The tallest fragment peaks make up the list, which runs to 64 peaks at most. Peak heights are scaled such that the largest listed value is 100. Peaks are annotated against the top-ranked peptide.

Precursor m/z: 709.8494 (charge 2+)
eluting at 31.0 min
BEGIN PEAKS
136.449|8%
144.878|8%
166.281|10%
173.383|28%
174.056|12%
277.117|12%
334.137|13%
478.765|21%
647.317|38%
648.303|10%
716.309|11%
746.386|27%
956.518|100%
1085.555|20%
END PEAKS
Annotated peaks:
b3 334.14
y9(2+) 478.77
y6 647.32
y7 746.39
y9 956.52
y10 1085.56
Top candidate: EGFEPIVATDGQR
Match probability: 0.90
Could also be: n/a
Formula: C61H95N17O22; Calculated mass: 1417.6838 Da; Precursor mass error: +0.3 ppm; Matched intensity: 69%; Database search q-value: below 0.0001

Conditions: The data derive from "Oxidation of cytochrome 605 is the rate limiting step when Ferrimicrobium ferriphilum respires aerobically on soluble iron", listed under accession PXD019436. The sample under study is from Ferrimicrobium acidiphilum DSM 19497. Sample details: strain: DSM 19497; material: cells. The proteins underwent trypsin digestion. Instrument = Orbitrap Fusion; fragmentation = HCD.